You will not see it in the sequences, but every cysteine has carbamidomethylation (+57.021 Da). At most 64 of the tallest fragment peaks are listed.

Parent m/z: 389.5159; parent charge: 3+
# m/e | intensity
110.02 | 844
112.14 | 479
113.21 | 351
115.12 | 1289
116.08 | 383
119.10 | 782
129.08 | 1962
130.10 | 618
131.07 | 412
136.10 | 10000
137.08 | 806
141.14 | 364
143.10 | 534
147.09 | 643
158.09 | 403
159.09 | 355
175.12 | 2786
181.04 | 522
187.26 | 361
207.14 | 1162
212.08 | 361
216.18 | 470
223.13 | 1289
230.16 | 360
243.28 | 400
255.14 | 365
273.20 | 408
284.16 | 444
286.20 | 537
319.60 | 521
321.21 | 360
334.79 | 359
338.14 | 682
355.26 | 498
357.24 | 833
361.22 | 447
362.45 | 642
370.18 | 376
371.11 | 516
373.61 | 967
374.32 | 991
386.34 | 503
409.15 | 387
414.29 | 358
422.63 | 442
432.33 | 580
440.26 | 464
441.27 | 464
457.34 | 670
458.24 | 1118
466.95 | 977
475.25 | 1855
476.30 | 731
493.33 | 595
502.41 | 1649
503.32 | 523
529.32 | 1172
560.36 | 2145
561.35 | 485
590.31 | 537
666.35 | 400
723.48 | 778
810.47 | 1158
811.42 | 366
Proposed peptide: ESGSPAQEFSK - 0.90
Theoretical neutral mass: 1165.5251 Da
Precursor error: +0.6 ppm
From protein: Protein PRRC2B (Prrc2b, Q7TPM1)
Taxon: Mus musculus
Stretches of unproven order: E1-S4, Q7-S10
Fragment ions: 129.08 y1-H2O | 529.32 b6 | 458.24 b5 | 466.95 y9-H2O++ or b9++ | 147.09 y1 | 355.26 y6++ | 216.18 y2-H2O | 361.22 b4

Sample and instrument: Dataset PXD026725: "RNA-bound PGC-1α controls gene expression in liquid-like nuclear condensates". Species sampled: Mus musculus. For digestion, trypsin was used. Low-resolution MS/MS; allow 0.5 m/z on fragment masses.